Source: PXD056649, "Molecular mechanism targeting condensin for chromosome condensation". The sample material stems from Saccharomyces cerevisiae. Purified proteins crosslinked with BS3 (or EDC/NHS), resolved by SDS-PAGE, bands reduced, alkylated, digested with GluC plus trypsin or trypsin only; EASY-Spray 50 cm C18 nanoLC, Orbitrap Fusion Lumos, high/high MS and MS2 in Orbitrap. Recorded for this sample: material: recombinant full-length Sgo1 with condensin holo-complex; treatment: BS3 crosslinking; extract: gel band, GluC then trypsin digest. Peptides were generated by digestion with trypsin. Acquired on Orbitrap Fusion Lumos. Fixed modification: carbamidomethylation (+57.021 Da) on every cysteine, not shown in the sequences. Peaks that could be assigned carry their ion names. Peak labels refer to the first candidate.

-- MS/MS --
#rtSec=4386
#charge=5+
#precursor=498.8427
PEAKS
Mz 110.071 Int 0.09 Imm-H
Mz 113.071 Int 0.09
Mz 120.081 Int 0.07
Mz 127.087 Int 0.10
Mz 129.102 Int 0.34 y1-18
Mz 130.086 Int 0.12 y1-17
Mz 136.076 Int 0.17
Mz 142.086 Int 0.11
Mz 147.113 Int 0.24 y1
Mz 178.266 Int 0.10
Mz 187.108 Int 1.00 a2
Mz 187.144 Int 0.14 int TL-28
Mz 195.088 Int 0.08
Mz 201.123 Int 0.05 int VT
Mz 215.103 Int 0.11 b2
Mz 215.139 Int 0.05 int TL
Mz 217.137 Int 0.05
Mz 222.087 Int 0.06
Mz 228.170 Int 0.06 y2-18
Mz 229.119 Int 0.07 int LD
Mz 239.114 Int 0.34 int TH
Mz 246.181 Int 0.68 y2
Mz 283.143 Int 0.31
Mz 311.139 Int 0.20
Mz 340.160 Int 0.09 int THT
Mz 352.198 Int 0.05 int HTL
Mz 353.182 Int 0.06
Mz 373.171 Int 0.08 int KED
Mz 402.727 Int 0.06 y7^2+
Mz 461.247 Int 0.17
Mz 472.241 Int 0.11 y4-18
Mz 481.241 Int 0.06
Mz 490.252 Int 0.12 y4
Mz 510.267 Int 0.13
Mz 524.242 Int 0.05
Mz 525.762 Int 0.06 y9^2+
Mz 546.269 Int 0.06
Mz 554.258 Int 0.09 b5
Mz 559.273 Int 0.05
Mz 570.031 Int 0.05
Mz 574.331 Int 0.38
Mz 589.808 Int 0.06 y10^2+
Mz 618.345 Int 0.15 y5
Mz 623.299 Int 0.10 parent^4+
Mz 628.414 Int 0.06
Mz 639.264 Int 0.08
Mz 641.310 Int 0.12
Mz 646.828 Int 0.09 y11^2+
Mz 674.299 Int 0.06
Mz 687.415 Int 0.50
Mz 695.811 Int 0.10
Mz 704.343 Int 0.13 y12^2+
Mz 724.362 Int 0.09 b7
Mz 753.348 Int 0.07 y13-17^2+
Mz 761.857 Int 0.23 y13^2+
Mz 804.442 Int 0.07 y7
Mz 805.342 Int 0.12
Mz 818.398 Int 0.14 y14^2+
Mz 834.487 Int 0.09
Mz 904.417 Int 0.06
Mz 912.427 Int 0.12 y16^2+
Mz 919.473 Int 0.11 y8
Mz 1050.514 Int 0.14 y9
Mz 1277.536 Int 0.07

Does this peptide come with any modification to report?
No modification to report.

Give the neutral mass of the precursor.
Evaluating 5 × (m/z − 1.00728) gives 2489.177 Da.

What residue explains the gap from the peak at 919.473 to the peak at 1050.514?
Gap: 131.041 | Match: methionine (M) | Residue mass: 131.040

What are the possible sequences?
DVTHTLGMLDDNKMDSVKEDVK
Reliability: very high

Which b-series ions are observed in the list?
b2, b5 and b7.